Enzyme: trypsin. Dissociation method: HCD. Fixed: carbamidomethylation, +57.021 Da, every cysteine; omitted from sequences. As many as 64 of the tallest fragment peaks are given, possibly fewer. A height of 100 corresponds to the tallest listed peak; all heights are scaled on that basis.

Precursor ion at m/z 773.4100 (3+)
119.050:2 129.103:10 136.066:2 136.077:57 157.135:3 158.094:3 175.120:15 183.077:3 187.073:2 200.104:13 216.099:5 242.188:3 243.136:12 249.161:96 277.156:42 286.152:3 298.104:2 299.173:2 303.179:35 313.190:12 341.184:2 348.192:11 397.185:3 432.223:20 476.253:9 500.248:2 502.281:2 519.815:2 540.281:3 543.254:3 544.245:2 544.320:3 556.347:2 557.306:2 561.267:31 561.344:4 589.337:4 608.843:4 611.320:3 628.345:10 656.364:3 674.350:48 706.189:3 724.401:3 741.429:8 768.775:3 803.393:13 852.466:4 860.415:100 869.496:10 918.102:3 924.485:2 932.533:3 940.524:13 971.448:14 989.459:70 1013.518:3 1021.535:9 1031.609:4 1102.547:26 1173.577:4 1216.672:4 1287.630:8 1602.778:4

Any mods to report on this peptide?
No modification to report.

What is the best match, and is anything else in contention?
YIAQLKSQVNALEGELEEQR 0.99

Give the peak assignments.
860.415 y7 | 249.161 a2 | 989.459 y8 | 136.077 imm(Y) | 674.350 y5 | 277.156 b2 | 303.179 y2 | 561.267 y4 | 1102.547 y9 | 432.223 y3 | 175.120 y1 | 971.448 y8-H2O | 200.104 int(AQ) | 803.393 y6 | 313.190 int(IAQ) | 243.136 int(LE) | 348.192 b3 | 1021.535 y18^2 | 476.253 b4 | 1287.630 y11 | 216.099 int(SQ) | 1173.577 y10 | 589.337 b5 | 561.344 a5 | 608.843 b11^2 | 1216.672 b11 | 932.533 b8 | 286.152 y2-NH3 | 158.094 y1-NH3 | 242.188 int(LK) | 543.254 y4-H2O | 544.245 y4-NH3 | 299.173 int(NAL) | 187.073 int(EG)

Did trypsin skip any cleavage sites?
The missed-cleavage count is 1, with no cut after K6.

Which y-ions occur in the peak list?
y1, y2, y3, y4, y5, y6, y7, y8, y9, y10, y11 and y18.